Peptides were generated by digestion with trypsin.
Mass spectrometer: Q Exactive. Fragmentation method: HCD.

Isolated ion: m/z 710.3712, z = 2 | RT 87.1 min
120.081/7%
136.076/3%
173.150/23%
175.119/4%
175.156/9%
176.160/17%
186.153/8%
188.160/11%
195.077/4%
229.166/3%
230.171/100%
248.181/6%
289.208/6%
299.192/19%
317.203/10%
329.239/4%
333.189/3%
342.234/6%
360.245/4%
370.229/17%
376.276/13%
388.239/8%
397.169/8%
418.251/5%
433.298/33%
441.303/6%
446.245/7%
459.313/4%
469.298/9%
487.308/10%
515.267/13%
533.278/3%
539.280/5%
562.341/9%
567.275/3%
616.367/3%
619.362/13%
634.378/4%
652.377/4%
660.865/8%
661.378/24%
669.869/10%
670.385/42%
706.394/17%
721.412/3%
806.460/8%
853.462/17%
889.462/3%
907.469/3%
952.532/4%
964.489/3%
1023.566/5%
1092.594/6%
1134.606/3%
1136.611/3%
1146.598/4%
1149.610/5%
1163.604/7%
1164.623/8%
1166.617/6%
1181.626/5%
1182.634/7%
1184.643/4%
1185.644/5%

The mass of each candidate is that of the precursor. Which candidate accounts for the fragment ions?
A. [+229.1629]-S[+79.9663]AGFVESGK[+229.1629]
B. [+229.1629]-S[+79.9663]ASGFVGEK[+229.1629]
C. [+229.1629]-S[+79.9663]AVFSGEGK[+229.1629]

Option C: [+229.1629]-S[+79.9663]AVFSGEGK[+229.1629].

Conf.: near certain, 99%
Assigned peaks: y1 376.276; y2 433.298; y3 562.341; y4 619.362; y5 706.394; y6 853.462; y7 952.532; y8 1023.566; b1 397.169; b3 567.275; b2-98 370.229; b3-98 469.298; b4-98 616.367; b7-98 889.462; a3 539.280; p-98^2+ 661.378; imm. F 120.081; whole tag 230.171